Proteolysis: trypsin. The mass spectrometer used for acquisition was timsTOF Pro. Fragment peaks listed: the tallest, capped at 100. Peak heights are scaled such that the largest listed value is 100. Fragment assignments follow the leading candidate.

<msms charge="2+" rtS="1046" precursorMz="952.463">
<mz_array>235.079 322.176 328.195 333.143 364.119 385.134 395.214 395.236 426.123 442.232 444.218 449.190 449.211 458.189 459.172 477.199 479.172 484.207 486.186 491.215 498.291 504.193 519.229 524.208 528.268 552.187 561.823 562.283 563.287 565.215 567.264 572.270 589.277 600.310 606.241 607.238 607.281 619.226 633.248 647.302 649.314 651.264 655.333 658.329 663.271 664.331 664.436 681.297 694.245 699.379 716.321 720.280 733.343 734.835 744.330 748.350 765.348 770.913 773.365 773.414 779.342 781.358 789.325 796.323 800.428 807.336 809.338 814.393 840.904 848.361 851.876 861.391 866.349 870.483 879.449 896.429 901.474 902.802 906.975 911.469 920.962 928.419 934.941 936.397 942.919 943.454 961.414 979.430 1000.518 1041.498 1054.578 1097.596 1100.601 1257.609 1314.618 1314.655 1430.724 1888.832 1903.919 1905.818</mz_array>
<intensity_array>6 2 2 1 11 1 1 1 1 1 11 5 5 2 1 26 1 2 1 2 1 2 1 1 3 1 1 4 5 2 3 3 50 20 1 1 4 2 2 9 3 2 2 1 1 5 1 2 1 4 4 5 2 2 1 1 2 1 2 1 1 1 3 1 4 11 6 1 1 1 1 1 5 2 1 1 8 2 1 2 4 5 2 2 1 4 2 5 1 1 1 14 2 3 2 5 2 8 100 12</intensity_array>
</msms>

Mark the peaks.
y4 at 444.218; y6 at 600.310; y7 at 699.379; y8 at 800.428; y9 at 901.474; y11 at 1097.596; y12 at 1257.609; y13 at 1314.655; y15++ at 770.913; b2 at 235.079; b3 at 364.119; b4 at 477.199; b6 at 647.302; b7 at 807.336; y9-H2O++ at 442.232; y13-NH3++ at 649.314; b5-H2O at 572.270; b7-H2O at 789.325; a7 at 779.342; precursor-H2O++ at 943.454; precursor at 1903.919; internal PVTTV at 498.291

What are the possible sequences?
M[+15.9949]SELIGC[+57.0215]PVTTVGVGPDR
Confidence: secure, 99%
Lower-ranked matches: none close

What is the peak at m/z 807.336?
That's b7 at m/z 807.336, in other words the first 7 residues (MSELIGC), charge 1+.

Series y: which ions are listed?
y4, y6, y7, y8, y9, y11, y12, y13 and y15.

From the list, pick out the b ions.
b2, b3, b4, b6 and b7.